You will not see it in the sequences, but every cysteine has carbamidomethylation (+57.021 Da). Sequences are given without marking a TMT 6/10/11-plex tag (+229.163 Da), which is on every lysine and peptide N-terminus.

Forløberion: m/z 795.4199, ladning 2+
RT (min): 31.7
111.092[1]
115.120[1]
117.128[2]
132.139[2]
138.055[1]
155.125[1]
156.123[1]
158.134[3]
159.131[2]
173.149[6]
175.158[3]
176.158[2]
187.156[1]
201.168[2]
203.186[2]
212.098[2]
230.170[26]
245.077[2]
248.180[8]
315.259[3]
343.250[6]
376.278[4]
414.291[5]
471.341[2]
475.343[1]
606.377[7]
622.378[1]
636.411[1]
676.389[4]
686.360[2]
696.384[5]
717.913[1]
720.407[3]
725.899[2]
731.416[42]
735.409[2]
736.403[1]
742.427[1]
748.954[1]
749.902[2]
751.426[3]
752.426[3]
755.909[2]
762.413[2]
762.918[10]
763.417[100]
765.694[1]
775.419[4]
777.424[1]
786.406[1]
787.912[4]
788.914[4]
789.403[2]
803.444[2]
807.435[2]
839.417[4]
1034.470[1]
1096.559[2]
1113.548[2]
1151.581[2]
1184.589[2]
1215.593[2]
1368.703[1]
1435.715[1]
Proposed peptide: LAM(ox)YDEM(ox)VK - very likely, 90%
Monoisotopic mass: 1588.8246 Da
Mass error: +0.4 ppm
Backbone bonds with an ion: 6 of 8
Protein match: Uncharacterized protein (HaLaN_07062, A0A699YV71)
Observed mass: 1588.825 Da
Interpreted peaks: 230.170 is cleaved tag | 315.259 is a1 | 343.250 is b1 | 376.278 is y1 | 414.291 is b2 | 475.343 is y2 | 622.378 is y3 | 751.426 is y4 | 763.417 is precursor-CH4SO 2+ | 775.419 is b5-CH4SO | 786.406 is precursor-H2O 2+ | 839.417 is b5

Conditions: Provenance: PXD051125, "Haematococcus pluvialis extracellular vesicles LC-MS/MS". Sample conditions: organism: Haematococcus pluvialis; material: extracellular vesicles from culture medium; treatment: high light (350 µmol/m2/s) and sodium acetate (45 mM) stress; extract: exosome protein extraction kit, tryptic peptides; method: TMT labelling, HPLC fractionation, LC-MS/MS. Enzyme used for proteolysis: trypsin.